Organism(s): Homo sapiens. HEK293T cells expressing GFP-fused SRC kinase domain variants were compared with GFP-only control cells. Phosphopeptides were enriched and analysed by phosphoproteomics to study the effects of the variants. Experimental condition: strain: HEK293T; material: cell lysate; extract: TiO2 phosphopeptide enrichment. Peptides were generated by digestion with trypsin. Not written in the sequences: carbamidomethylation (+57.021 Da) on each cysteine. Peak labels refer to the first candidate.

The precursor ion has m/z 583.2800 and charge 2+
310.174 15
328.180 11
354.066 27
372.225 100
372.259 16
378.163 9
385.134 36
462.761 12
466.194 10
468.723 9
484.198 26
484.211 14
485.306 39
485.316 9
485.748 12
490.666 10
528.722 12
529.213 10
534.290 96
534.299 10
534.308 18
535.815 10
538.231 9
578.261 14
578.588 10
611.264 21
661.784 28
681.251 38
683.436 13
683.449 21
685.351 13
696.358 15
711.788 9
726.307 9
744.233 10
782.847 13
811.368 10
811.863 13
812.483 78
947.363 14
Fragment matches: y(3) at 372.225 | prec-H3PO4^2 at 534.290 | y(7) at 812.483 | y(4) at 485.306 | b(6) at 681.251 | b(4)-H3PO4 at 385.134 | b(3) at 354.066 | b(5)-H3PO4 at 484.198 | y(6) at 683.449 | b(7)-H3PO4 at 696.358 | y(8)-NH3^2 at 462.761
Best hit: S[Phospho]GEEVVIPQK
Estimated probability: 99%
Elemental formula: C47H81N12O20P
Precursor mass error: +2.3 ppm
Share of listed intensity explained: 57%
Backbone bonds with an ion: 4 of 9
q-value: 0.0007
Protein: Nucleolin (NCL, P19338)
Position in protein: 42-51
Taxon: Homo sapiens
Precursor neutral mass: 1164.545 Da
Peptide ends: one end was not made by the enzyme
Residues the ladder does not order: S1-E3, P8-K10